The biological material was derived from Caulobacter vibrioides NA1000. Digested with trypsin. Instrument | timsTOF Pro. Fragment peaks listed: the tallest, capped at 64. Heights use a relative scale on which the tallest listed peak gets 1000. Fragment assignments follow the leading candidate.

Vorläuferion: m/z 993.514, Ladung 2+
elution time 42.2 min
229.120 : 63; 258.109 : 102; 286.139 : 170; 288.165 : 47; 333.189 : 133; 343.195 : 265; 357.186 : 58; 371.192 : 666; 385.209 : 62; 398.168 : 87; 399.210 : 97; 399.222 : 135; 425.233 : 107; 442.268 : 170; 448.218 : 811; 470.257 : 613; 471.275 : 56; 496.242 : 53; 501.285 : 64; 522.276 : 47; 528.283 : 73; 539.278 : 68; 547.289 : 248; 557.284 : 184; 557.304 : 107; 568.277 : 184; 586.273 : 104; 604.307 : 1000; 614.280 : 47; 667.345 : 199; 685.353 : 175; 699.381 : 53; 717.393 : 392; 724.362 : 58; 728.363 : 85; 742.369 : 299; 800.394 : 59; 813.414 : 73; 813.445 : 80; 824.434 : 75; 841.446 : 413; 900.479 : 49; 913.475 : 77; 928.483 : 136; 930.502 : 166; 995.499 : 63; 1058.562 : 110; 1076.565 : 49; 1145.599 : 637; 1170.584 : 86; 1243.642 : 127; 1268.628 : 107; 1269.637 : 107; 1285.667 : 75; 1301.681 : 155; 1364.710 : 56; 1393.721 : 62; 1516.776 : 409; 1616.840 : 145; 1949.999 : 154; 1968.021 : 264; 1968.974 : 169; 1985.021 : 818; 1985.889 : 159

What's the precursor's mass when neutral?
First m/z − 1.00728, then × 2: 1985.013 Da.

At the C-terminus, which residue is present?
Lysine, K.

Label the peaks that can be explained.
258.109 (b3) | 333.189 (y2) | 343.195 (a4) | 371.192 (b4) | 385.209 (int. LGVD) | 399.222 (int. DALV) | 442.268 (a5) | 448.218 (y3) | 470.257 (b5) | 539.278 (b6-H2O) | 547.289 (y4) | 557.284 (b6) | 604.307 (y5) | 667.345 (b7-H2O) | 685.353 (b7) | 699.381 (y6-H2O) | 717.393 (y6) | 724.362 (b8-H2O) | 742.369 (b8) | 813.445 (a9) | 841.446 (b9) | 900.479 (y17²⁺) | 913.475 (y8-NH3) | 928.483 (b10) | 930.502 (y8) | 1058.562 (y9) | 1145.599 (y10) | 1170.584 (b12) | 1269.637 (b13) | 1301.681 (y12) | 1364.710 (b14-H2O) | 1516.776 (y14)

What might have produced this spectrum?
  ADALVSQGVSQNVLGVDWK (99%)

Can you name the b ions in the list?
b3, b4, b5, b6, b7, b8, b9, b10, b12 and b13.

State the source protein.
Outer membrane protein (CCNA_03609, A0A0H3CCM9), residues 356 to 374.

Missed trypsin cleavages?
Zero.